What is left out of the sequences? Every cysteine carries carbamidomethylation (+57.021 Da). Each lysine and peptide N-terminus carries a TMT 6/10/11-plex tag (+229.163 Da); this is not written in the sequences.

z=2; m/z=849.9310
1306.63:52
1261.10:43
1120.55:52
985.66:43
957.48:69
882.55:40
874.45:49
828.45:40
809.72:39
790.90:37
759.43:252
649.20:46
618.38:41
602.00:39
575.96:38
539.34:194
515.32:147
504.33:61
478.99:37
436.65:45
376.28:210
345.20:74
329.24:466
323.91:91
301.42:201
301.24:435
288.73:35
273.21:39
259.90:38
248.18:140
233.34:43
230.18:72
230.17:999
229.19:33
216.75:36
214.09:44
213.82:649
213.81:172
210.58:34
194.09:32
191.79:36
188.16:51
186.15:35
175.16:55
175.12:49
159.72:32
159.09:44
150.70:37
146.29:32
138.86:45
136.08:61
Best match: VWYM(ox)DGYYK
Certainty: 0.99
Precursor error: -3.2 ppm; Explained intensity: 53%; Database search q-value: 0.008; Protein: Noelin-2 (Olfm2, Q8BM13); Protein positions: 224-232; Measured neutral mass: 1697.847 Da
Peak annotations: 136.08 -> imm Y; 159.09 -> imm W; 230.17 -> whole tag; 301.24 -> a(1); 329.24 -> b(1); 376.28 -> y(1); 515.32 -> b(2); 539.34 -> y(2); 759.43 -> y(4); 874.45 -> y(5); 957.48 -> y(6)-CH4SO; 1120.55 -> y(7)-CH4SO; 1306.63 -> y(8)-CH4SO

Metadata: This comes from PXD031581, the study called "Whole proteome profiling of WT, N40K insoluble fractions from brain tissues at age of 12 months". Organism: Mus musculus. Experimental condition: run type: fraction series; material: hippocampus; time: 12 months of age; extract: RIPA-insoluble fraction (8 M urea, 2% SDS); tmt mix: wild type and N40K transgenic; fraction: 30. The protease here was trypsin. Spectra from Q Exactive HF, fragmentation method HCD.